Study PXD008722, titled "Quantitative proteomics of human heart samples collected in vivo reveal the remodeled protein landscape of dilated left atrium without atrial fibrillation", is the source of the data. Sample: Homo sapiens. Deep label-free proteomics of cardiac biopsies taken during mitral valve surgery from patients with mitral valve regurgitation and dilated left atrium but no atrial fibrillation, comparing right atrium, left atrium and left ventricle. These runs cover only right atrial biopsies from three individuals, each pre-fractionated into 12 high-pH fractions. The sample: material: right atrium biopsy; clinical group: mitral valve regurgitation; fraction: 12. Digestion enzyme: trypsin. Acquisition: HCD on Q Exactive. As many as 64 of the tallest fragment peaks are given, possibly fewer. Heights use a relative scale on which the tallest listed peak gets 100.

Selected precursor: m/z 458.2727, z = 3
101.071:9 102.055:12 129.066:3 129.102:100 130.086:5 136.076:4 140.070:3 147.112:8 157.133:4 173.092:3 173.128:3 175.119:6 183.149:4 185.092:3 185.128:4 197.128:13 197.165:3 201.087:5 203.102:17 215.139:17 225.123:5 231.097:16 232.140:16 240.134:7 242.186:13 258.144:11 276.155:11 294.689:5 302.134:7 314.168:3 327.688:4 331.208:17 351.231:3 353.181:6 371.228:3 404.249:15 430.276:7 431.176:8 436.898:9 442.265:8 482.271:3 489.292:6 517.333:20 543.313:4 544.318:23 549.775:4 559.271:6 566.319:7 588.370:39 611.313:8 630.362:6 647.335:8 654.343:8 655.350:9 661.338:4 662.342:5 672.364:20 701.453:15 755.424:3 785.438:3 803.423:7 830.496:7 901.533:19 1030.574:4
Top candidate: LKTEAEIALKEK (secure, 99%)
Mods: none | Formula: C61H109N15O20 | Theoretical neutral mass: 1371.7973 Da | Precursor mass error: -0.8 ppm | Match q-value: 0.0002 | Measured neutral mass: 1371.796 Da
Peak annotations: 102.055 (imm E), 129.102 (y1-H2O+), 130.086 (y1-NH3+), 147.112 (y1+), 242.186 (b2+), 258.144 (y2-H2O+), 276.155 (y2+), 294.689 (y5++), 302.134 (internal TEA), 314.168 (internal AEI), 351.231 (y6++), 371.228 (internal LKE), 404.249 (y3+), 431.176 (internal TEAE), 442.265 (y8-H2O++), 517.333 (y4+), 543.313 (b5+), 566.319 (y10++), 588.370 (y5+), 630.362 (y11++), 654.343 (b6-H2O+), 701.453 (y6+), 785.438 (b7+), 830.496 (y7+), 901.533 (y8+), 1030.574 (y9+)
Apparently also in the isolation window: ERPVEVGDWRK [z=3] - 482.271 (b4+), 489.292 (y3+), 611.313 (b5+), 661.338 (y5+)